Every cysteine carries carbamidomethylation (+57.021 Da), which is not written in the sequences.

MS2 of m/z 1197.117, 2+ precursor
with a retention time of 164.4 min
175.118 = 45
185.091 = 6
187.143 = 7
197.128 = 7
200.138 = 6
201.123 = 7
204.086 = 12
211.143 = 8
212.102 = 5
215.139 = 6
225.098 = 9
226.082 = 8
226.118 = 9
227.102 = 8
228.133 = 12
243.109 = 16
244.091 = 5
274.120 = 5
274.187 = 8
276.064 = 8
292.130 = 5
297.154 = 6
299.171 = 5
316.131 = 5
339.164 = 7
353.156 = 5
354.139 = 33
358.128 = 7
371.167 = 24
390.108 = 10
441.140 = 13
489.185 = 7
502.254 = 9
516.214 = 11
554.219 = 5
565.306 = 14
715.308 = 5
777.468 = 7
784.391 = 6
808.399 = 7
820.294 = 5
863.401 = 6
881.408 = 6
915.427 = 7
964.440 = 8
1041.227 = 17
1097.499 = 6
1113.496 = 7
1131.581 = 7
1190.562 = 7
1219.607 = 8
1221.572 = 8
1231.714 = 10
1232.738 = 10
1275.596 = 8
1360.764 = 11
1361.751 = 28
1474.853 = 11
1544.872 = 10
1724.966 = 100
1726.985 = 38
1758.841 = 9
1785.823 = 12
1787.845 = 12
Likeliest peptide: QNQYAPM(+15.99)AIEQQVVVIYAGVR
Posterior probability: 90%
Modifications: oxidation on M7
Calculated mass: 2392.2209 Da
Intensity explained: 45%
Bond coverage: 9 of 20
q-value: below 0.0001
Source protein: ATP synthase subunit alpha (G4VLJ0)
Position in protein: 465-485
Protein's organism: Schistosoma mansoni
Precursor neutral mass: 2392.219 Da
Order not shown by the fragments: Q1-N2, Y4-M7, A8-I9, Q11-V14, V15-I16, Y17-G19
What each peak is:
mz,ion
175.118,y1
274.187,y2
565.306,y5
777.468,y7
1231.714,y11
1360.764,y12
1544.872,y14
243.109,b2
371.167,b3
1724.966,y16-CH4SO
225.098,b2-H2O
226.082,b2-NH3
353.156,b3-H2O
354.139,b3-NH3
516.214,b4-H2O
228.133,internal AGV
292.130,internal YAG
316.131,internal APM(+15.99)

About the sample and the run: Sample from Schistosoma mansoni. Conditions of this sample: material: male posterior third (back end); time: adult, 45 days after mouse infection; sex: male. Peptides were produced with trypsin as the protease.